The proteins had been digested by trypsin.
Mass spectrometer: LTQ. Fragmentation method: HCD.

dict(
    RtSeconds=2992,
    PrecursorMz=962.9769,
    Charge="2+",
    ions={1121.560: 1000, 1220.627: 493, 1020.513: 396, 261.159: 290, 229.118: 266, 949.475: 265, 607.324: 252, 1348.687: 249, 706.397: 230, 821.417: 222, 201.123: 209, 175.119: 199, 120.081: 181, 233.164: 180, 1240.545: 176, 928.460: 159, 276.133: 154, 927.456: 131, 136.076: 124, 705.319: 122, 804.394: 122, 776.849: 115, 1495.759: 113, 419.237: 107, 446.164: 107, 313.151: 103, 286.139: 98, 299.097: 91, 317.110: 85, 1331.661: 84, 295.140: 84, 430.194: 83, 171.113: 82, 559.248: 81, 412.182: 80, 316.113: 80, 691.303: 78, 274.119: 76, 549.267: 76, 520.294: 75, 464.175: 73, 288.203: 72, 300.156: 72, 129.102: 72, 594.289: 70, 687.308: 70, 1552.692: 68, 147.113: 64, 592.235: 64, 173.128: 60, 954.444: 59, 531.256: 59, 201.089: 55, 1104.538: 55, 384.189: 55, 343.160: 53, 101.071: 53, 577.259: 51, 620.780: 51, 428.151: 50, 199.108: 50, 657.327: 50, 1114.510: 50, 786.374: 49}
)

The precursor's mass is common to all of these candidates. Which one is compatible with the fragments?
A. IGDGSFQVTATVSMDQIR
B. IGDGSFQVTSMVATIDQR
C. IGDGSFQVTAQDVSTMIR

The peptide is IGDGSFQVTAQDVSTMIR (C).

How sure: 99%
What each peak is:
175.119 → y1
288.203 → y2
419.237 → y3
520.294 → y4
607.324 → y5
706.397 → y6
821.417 → y7
949.475 → y8
1020.513 → y9
1121.560 → y10
1220.627 → y11
1348.687 → y12
1495.759 → y13
171.113 → b2
286.139 → b3
343.160 → b4
430.194 → b5
577.259 → b6
705.319 → b7
804.394 → b8
1104.538 → b11
1331.661 → y12-NH3
412.182 → b5-H2O
559.248 → b6-H2O
687.308 → b7-H2O
786.374 → b8-H2O
549.267 → a6
173.128 → int(VT-CO)
201.123 → int(VT)
276.133 → int(FQ)
317.110 → int(GDGS)
101.071 → imm. Q
120.081 → imm. F